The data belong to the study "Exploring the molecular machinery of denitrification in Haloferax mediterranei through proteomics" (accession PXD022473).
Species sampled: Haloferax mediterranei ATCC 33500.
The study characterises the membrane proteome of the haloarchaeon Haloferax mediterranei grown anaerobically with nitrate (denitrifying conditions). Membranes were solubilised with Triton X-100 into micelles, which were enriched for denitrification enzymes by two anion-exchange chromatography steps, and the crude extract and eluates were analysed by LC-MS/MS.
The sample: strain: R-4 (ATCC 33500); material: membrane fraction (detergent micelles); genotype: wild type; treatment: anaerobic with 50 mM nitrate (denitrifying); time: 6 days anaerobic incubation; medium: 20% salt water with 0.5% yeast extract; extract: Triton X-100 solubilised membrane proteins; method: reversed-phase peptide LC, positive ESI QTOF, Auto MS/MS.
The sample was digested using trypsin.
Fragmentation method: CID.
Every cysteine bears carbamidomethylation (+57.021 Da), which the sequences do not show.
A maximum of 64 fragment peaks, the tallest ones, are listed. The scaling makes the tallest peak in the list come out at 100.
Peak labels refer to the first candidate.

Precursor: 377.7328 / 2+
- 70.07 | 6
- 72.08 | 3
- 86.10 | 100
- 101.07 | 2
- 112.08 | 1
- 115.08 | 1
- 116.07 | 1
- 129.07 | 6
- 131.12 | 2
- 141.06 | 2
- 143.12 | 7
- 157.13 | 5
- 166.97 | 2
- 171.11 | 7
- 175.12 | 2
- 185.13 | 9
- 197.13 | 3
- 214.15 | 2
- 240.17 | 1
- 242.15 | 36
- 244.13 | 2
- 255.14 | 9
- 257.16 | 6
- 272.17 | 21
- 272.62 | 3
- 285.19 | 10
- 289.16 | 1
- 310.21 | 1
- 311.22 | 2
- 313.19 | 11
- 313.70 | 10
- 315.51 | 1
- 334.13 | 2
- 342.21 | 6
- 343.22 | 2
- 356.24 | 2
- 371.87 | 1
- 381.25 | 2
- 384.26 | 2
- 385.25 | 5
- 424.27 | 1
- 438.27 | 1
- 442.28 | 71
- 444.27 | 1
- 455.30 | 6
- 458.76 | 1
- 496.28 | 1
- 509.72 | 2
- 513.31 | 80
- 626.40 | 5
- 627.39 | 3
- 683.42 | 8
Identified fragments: 70.07 [imm(P)]; 86.10 [imm(L/I)]; 101.07 [a2]; 129.07 [b2]; 143.12 [internal GL-CO]; 157.13 [internal LA-CO]; 171.11 [internal GL]; 175.12 [y1]; 185.13 [internal LA]; 242.15 [b3]; 255.14 [y2-NH3]; 257.16 [y5++]; 272.17 [y2]; 285.19 [a4]; 313.19 [b4]; 313.70 [y6++]; 342.21 [y7++]; 385.25 [y3]; 424.27 [y4-H2O]; 442.28 [y4]; 496.28 [y5-NH3]; 513.31 [y5]; 626.40 [y6]; 683.42 [y7]
Putative peptide: AGLAGIPR (99%)
Molecular formula: C33H59N11O9
Calculated monoisotopic mass: 753.4497 Da
Precursor error: +1.8 ppm
Backbone bonds with an ion: 7 of 7
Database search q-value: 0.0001
From protein: B(O/a)3-type cytochrome-c oxidase subunit 1 (cbaA, I3R353)
Observed mass: 753.451 Da